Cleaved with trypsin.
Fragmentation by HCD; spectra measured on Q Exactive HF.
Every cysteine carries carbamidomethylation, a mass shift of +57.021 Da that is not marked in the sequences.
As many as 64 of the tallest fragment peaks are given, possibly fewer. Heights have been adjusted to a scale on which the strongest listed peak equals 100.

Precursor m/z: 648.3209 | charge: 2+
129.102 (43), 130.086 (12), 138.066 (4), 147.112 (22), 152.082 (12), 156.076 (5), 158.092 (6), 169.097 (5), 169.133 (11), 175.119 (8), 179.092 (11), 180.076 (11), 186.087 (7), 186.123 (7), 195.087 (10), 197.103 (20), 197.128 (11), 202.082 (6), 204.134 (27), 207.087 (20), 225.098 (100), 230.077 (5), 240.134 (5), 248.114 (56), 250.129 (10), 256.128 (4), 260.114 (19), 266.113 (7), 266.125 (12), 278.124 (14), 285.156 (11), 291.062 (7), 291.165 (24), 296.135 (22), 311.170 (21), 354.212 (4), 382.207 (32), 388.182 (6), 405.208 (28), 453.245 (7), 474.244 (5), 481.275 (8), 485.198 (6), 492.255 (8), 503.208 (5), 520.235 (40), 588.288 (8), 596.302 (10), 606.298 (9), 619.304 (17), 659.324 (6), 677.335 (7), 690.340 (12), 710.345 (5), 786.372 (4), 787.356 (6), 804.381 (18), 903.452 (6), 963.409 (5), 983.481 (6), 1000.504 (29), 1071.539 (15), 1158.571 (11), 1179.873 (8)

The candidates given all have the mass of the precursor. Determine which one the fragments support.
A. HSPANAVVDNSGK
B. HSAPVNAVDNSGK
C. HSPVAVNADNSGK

(B)
Number of matched b and y ions: 11 for A, 17 for B and 11 for C.

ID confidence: 99%
Matched peaks: b2+ = 225.10; y1-H2O+ = 129.10; y5+ = 520.24; int(APVN) = 382.21; y10+ = 1000.50; y4+ = 405.21; y2+ = 204.13; y3+ = 291.17; b3+ = 296.14; y1+ = 147.11; int(PVN) = 311.17; a2+ = 197.10; b2-H2O+ = 207.09; y8+ = 804.38; y6+ = 619.30; y11+ = 1071.54; b3-H2O+ = 278.12; y1-NH3+ = 130.09; y7+ = 690.34; int(PV-CO) = 169.13; int(VNA) = 285.16; int(PV) = 197.13; y12+ = 1158.57; int(PVNAVD) = 596.30; b6+ = 606.30; b5+ = 492.26; b6-H2O+ = 588.29; int(PVNAV) = 481.28; b7+ = 677.34; y2-H2O+ = 186.12; int(NA) = 186.09; y4-NH3+ = 388.18; int(NA-CO) = 158.09; y8-NH3+ = 787.36; y10-NH3+ = 983.48; b7-H2O+ = 659.32; int(NS) = 202.08; y9+ = 903.45; int(AP) = 169.10; b5-H2O+ = 474.24; int(DN) = 230.08; y5-NH3+ = 503.21; y8-H2O+ = 786.37; int(SAP) = 256.13